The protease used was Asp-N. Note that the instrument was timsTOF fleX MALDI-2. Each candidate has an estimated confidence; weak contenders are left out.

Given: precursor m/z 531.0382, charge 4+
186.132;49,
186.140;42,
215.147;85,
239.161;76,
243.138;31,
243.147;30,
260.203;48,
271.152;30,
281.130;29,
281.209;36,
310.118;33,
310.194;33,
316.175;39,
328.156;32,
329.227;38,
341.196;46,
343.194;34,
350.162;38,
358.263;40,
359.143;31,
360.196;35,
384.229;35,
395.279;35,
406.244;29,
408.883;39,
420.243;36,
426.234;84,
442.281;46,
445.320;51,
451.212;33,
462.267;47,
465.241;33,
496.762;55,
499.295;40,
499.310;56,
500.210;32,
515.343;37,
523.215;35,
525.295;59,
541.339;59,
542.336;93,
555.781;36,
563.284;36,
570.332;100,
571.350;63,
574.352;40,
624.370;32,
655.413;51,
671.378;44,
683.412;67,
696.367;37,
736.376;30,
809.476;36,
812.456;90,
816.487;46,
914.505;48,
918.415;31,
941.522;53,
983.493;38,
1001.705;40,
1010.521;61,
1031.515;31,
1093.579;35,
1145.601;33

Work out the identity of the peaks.
574.35: y5
816.49: y7 +EL
1093.58: y9 +NY
343.19: b3 +DKV
499.30: b4 +R
570.33: b5 +A
683.41: b6 +L
812.46: b7 +E
186.13: y3-NH3++
1010.52: b9-H2O
563.28: b10-NH3++
542.34: a5

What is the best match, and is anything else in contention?
1) DKVRALEESNYELEGKIK, high, 99%

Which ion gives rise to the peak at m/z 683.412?
Assignment for m/z 683.412: b6, i.e. the first 6 residues (DKVRAL), charge 1+.

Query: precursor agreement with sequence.
The error is +5.8 ppm, given a calculated m/z of 531.0351.